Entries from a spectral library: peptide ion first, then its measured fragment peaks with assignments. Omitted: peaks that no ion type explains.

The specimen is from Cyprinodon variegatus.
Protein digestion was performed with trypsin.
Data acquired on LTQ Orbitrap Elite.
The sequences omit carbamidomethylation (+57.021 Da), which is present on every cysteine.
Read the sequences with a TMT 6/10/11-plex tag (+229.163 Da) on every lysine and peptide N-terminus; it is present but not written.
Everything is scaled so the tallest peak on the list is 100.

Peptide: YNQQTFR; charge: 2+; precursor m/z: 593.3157
101.070   12.3 "imm. Q", 112.087   10.7 "imm. R-NH3", 120.081   50.5 "imm. F", 136.076   18.2 "imm. Y", 158.093   19.9 "y1-NH3", 175.119   57.0 "y1", 230.170   100.0 "intact tag", 305.161   24.1 "y2-NH3",
322.187   14.7 "y2", 365.238   21.4 "a1", 371.168   9.3 "int(NQQ)", 393.234   44.0 "b1", 406.209   6.7 "y3-NH3", 423.236   9.1 "y3", 472.216   3.9 "int(NQQT)", 479.281   8.3 "a2",
507.276   55.1 "b2", 534.267   4.9 "y4-NH3", 551.294   6.2 "y4", 584.803   4.9 "prec-NH3++", 607.339   19.8 "a3", 618.310   23.7 "b3-NH3", 635.335   53.4 "b3", 679.351   9.4 "y5",
735.399   12.4 "a4", 763.394   31.5 "b4", 776.366   15.4 "y6-NH3", 793.393   24.9 "y6", 836.443   6.7 "a5", 864.441   7.5 "b5", 1185.620   56.4 "prec"
Match probability: 0.99

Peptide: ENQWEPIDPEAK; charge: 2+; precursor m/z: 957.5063
230.170   73.3 "intact tag", 359.213   22.6 "b1", 376.276   14.4 "y1", 447.314   28.8 "y2", 473.255   11.5 "b2", 573.320   22.9 "a3", 601.314   47.8 "b3", 673.409   100.0 "y4",
901.521   11.4 "y6", 916.433   38.4 "b5"
Match probability: 0.99